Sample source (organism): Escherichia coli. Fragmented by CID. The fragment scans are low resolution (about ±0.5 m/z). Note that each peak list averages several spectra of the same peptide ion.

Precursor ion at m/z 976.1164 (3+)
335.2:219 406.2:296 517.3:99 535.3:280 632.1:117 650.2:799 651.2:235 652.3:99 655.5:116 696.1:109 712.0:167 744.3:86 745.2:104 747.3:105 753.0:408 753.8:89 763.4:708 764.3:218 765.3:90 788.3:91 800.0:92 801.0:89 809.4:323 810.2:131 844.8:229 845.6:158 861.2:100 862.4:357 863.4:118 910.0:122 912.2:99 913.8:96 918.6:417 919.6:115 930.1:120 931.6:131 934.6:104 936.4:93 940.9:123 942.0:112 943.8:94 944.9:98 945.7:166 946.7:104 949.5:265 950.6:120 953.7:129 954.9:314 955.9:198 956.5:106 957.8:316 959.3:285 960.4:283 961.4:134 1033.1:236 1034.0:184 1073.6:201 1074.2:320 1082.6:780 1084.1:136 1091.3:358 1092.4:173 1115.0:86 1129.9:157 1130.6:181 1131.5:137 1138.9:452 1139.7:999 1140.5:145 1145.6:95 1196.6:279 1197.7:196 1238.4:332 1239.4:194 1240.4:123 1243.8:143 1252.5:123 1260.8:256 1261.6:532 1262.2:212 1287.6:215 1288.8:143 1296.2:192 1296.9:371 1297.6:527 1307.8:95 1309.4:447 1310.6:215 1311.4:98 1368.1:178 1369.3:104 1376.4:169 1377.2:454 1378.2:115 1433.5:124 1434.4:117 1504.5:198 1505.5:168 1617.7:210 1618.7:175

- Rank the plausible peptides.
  {"IAQESGLTYHDAFALAM[Oxidation]NDVLDEAC[Carbamidomethyl]R": 0.99}

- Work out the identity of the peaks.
  335.2 y2, 406.2 y3, 535.3 y4, 650.2 y5, 651.2 y5 13C, 655.5 y11^2 or y17^3, 712.0 y12^2, 747.3 y13^2, 753.0 b14^2, 763.4 y6, 764.3 y6 13C, 809.4 b15^2, 844.8 b16^2, 862.4 y7, 863.4 y7 13C, 913.8 y16^2, 918.6 b17^2, 1033.1 b19^2, 1082.6 b20^2, 1091.3 y9, 1092.4 y9 13C, 1138.9 b21^2, 1196.6 b22^2, 1238.4 y10, 1239.4 y10 13C, 1296.9 b24^2, 1307.8 y23^2, 1309.4 y11, 1310.6 y11 13C, 1433.5 b13, 1434.4 b13 13C, 1504.5 b14, 1505.5 b14 13C, 1617.7 b15, 1618.7 b15 13C

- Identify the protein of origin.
  Poly(A) polymerase I (pcnB, P0ABF1), residues 333 to 358.

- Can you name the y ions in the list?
  y2, y3, y4, y5, y6, y7, y9, y10, y11, y12, y13, y16 and y23.

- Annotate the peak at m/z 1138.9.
  m/z 1138.9 represents b21^2, namely the first 21 residues (IAQESGLTYHDAFALAMNDVL), charge 2+.